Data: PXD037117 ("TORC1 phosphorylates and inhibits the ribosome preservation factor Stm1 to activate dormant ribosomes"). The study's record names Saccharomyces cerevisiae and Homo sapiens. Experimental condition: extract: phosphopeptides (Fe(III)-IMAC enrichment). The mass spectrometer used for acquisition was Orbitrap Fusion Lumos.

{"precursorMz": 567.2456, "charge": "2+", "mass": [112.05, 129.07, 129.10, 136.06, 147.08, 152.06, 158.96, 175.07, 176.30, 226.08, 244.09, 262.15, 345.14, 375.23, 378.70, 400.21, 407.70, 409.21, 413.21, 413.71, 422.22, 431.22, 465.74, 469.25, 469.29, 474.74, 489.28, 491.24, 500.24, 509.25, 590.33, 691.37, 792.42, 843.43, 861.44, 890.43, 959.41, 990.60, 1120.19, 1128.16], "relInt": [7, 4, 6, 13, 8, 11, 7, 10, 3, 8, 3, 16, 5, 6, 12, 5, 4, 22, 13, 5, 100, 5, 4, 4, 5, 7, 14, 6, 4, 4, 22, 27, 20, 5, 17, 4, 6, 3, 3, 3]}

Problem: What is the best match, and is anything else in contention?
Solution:
- SSS(+79.97)TTTNISR - high, 98%

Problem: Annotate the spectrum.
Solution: 691.37 -> y6, 590.33 -> y5, 792.42 -> y7, 861.44 -> y8-98, 262.15 -> y2, 489.28 -> y4, 175.07 -> b2, 147.08 -> a2, 474.74 -> y9-98^2, 375.23 -> y3, 959.41 -> y8, 345.14 -> b4-98, 431.22 -> y8-98^2, 244.09 -> b3-98

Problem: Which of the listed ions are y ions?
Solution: y2, y3, y4, y5, y6, y7 and y8.

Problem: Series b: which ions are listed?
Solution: b2.